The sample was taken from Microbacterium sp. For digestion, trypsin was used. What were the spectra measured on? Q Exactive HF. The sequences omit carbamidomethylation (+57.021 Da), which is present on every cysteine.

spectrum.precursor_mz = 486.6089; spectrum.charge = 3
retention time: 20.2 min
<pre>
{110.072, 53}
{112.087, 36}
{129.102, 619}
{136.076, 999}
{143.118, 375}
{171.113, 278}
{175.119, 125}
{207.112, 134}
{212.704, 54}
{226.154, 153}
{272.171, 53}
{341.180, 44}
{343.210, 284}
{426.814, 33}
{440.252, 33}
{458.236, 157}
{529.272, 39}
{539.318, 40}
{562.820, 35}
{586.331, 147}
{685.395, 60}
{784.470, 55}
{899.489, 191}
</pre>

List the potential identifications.
VAYPKDVVKDAPR
Confidence in the match: confident, 99%

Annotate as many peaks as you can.
112.087: R-NH3 immonium
136.076: Y immonium
143.118: a2+
171.113: b2+
175.119: y1+
226.154: PK internal
272.171: y2+
341.180: PKD internal
343.210: y3+
440.252: PKDV internal
458.236: y4+
539.318: PKDVV internal
562.820: y10++
586.331: y5+
685.395: y6+
784.470: y7+
899.489: y8+